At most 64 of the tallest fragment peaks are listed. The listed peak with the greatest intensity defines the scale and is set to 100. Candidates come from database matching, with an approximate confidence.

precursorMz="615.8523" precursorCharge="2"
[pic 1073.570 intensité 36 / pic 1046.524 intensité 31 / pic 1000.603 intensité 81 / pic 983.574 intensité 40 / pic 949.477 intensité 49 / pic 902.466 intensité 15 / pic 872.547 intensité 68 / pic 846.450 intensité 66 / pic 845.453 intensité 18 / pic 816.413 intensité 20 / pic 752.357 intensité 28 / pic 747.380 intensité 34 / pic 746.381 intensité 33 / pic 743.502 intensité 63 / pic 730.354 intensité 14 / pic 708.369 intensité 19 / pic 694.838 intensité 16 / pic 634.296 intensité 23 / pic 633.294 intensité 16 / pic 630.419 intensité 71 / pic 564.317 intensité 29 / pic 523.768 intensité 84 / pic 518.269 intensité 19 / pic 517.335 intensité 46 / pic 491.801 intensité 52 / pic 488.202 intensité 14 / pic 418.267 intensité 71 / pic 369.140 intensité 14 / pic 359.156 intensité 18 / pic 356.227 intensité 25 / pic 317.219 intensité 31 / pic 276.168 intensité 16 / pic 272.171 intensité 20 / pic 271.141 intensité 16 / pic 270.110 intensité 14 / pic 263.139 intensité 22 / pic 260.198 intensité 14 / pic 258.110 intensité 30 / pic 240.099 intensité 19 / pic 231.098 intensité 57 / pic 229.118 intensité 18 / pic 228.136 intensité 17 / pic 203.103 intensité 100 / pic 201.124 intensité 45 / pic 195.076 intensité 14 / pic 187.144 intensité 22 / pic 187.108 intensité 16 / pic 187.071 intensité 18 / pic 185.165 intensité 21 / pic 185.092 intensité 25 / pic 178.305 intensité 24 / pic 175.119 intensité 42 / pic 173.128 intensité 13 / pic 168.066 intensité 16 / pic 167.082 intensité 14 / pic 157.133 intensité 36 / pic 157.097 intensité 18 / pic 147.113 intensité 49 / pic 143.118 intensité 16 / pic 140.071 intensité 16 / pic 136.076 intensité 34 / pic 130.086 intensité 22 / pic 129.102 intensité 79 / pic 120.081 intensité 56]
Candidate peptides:
1. TEQEILVTGIK: confident
Modifications: none | Explained intensity: 42% | Cleavages seen: 9 of 10 | Precursor neutral mass: 1229.690 Da | Specificity: one end was not made by the enzyme | Order not shown by the fragments: T1-E2
Assignments:
* 129.10 = y1-H2O
* 130.09 = y1-NH3
* 147.11 = y1
* 203.10 = a2
* 231.10 = b2
* 260.20 = y2
* 317.22 = y3
* 359.16 = b3
* 418.27 = y4
* 488.20 = b4
* 491.80 = y9-H2O++
* 517.34 = y5
* 630.42 = y6
* 743.50 = y7
* 872.55 = y8
* 983.57 = y9-NH3
* 1000.60 = y9

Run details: The digesting enzyme was trypsin. The measurements were made on Orbitrap Fusion Lumos.